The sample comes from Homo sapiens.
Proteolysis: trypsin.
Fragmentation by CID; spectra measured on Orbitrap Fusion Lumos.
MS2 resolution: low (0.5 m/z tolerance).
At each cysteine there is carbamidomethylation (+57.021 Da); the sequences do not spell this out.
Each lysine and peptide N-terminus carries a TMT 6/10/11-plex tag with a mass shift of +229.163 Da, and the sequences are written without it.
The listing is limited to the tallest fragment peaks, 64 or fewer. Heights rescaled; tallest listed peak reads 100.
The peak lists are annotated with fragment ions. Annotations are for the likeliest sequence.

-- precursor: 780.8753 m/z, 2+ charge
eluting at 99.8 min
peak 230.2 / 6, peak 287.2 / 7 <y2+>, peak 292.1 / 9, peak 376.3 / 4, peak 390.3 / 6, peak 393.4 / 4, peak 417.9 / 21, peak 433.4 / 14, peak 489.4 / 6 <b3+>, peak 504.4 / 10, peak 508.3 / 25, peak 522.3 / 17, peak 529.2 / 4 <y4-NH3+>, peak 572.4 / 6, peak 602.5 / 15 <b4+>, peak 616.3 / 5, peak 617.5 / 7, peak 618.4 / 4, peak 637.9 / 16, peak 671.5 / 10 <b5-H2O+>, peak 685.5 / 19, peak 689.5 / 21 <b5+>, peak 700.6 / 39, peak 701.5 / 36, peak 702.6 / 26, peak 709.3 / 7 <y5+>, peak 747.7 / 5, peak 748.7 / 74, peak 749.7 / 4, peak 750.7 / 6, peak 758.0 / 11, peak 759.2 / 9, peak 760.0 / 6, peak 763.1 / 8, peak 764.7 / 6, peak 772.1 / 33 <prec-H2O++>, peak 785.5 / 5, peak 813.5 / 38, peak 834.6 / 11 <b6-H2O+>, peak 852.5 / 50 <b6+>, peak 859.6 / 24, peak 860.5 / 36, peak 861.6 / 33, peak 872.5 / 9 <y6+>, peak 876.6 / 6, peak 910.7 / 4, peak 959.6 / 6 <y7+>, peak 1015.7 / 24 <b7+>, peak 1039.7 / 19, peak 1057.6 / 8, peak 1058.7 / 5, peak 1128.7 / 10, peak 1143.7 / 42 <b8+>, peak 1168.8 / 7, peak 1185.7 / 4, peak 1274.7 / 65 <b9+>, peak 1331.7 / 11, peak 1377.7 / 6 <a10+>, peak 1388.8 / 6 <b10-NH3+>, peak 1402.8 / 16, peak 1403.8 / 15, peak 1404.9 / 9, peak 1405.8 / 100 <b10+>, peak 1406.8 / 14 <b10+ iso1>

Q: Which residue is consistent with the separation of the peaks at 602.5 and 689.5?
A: They sit 87.0 apart, and that matches serine (S) (residue mass 87.0).

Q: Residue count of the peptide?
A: Peptide length = 11 residues.

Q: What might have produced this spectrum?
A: SATISYYQMMH [secure, 99%]

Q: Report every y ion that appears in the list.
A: y2, y5, y6 and y7.

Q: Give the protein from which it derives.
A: Rho GTPase-activating protein 45 (ARHGAP45, Q92619), residues 504 to 514.